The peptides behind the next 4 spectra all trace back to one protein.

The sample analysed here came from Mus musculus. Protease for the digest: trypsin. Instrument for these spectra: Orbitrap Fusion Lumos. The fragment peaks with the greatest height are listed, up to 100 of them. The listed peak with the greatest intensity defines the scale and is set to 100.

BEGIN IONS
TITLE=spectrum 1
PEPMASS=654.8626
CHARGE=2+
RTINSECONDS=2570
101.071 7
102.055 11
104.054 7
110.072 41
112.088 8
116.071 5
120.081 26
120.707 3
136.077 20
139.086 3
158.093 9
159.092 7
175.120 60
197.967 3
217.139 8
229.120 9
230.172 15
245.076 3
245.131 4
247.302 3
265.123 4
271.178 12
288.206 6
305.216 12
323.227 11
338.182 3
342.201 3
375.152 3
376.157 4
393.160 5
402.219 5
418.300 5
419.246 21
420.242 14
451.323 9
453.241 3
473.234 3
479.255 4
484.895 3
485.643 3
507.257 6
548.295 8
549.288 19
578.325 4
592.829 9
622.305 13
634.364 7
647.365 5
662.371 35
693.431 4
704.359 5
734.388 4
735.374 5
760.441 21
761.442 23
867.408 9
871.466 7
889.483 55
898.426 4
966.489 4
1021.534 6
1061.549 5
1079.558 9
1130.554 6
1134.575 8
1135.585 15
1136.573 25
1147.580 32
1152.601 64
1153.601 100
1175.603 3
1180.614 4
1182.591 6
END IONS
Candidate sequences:
* [+304.2071]-DEIVEMIR, probability 0.99
Peak labels: 102.055 is Imm-E | 104.054 is Imm-M | 112.088 is Imm-R-NH3 | 158.093 is y1-NH3 | 175.120 is y1 | 271.178 is y2-NH3 | 288.206 is y2 | 305.216 is tag ion | 402.219 is y3-NH3 | 419.246 is y3 | 420.242 is b1 | 548.295 is y4 | 549.288 is b2 | 634.364 is a3 | 647.365 is y5 | 662.371 is b3 | 760.441 is y6 | 761.442 is b4 | 871.466 is y7-H2O | 889.483 is y7 | 1021.534 is b6

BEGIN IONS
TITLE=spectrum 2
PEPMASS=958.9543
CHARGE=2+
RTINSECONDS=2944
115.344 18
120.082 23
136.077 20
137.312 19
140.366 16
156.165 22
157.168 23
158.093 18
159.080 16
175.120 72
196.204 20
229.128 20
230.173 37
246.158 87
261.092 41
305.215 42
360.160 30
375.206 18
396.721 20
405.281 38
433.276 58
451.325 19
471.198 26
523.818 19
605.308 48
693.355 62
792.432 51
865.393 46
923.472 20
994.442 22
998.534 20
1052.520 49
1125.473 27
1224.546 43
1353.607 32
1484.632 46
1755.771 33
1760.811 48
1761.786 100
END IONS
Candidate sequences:
* [+304.2071]-QMEVMEMEVMEAR, probability 0.99
Peak labels: 158.093 is y1-NH3 | 175.120 is y1 | 229.128 is y2-NH3 | 246.158 is y2 | 261.092 is ME internal | 305.215 is tag ion | 360.160 is MEV internal | 375.206 is y3 | 405.281 is a1 | 433.276 is b1 | 605.308 is y5 | 693.355 is b3 | 792.432 is b4 | 865.393 is y7 | 923.472 is b5 | 994.442 is y8 | 1052.520 is b6 | 1125.473 is y9 | 1224.546 is y10 | 1353.607 is y11 | 1484.632 is y12

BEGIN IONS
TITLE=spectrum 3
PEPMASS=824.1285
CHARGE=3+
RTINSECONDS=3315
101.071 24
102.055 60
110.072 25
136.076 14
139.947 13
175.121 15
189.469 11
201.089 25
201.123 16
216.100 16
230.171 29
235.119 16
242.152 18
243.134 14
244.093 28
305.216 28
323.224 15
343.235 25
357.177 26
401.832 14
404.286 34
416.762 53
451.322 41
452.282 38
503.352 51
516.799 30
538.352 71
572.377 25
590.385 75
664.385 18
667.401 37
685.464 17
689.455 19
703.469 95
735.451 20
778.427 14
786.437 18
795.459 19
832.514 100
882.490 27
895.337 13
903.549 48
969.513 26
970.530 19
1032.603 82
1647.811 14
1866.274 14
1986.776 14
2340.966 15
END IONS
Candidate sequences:
* [+304.2071]-VVSLEAELQDISSQESK[+304.2071], probability 0.99
Peak labels: 101.071 is Imm-Q | 102.055 is Imm-E | 201.089 is EA internal | 201.123 is SL internal | 216.100 is SQ internal | 242.152 is LQ internal | 243.134 is LE internal | 244.093 is QD internal | 305.216 is tag ion | 357.177 is LQD internal | 404.286 is b1 | 451.322 is y1 | 503.352 is b2 | 538.352 is y2 | 572.377 is b3-H2O | 590.385 is b3 | 667.401 is y3 | 685.464 is b4-H2O | 703.469 is b4 | 778.427 is y4-NH3 | 795.459 is y4 | 832.514 is b5 | 882.490 is y5 | 903.549 is b6 | 969.513 is y6 | 1032.603 is b7

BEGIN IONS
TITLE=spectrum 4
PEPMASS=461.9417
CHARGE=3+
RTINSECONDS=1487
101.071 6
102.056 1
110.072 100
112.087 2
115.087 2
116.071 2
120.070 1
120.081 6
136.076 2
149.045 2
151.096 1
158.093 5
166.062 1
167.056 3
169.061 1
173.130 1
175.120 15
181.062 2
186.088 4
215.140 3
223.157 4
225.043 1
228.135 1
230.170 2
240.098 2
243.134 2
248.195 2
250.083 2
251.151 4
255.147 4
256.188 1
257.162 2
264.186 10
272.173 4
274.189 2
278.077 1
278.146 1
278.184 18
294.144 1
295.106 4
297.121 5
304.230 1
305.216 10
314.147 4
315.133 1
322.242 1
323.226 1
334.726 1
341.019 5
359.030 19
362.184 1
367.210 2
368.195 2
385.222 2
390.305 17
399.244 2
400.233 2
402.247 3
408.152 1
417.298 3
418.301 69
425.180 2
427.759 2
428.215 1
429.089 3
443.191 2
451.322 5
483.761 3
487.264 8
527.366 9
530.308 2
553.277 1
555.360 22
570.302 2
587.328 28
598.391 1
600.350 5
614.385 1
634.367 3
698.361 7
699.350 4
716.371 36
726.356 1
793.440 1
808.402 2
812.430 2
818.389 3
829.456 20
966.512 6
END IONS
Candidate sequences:
* [+304.2071]-LHLEGQQVR, probability 0.99
Peak labels: 101.071 is Imm-Q | 102.056 is Imm-E | 110.072 is Imm-H | 112.087 is Imm-R-NH3 | 158.093 is y1-NH3 | 175.120 is y1 | 186.088 is GQ internal | 215.140 is LE-CO internal | 223.157 is HL-CO internal | 228.135 is QV internal | 243.134 is LE internal | 251.151 is HL internal | 257.162 is y2-NH3 | 274.189 is y2 | 278.184 is b2²⁺ | 297.121 is EGQ-H2O internal | 305.216 is tag ion | 314.147 is GQQ internal | 315.133 is EGQ internal | 334.726 is b3²⁺ | 385.222 is y3-NH3 | 390.305 is a1 | 399.244 is b4²⁺ | 402.247 is y3 | 418.301 is b1 | 427.759 is b5²⁺ | 428.215 is LEGQ internal | 443.191 is EGQQ internal | 483.761 is y8²⁺ | 527.366 is a2 | 530.308 is y4 | 555.360 is b2 | 570.302 is y5-NH3 | 587.328 is y5 | 698.361 is y6-H2O | 699.350 is y6-NH3 | 716.371 is y6 | 812.430 is y7-NH3 | 829.456 is y7 | 966.512 is y8

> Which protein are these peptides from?
Unconventional myosin-XVIIIa (Myo18a, Q9JMH9).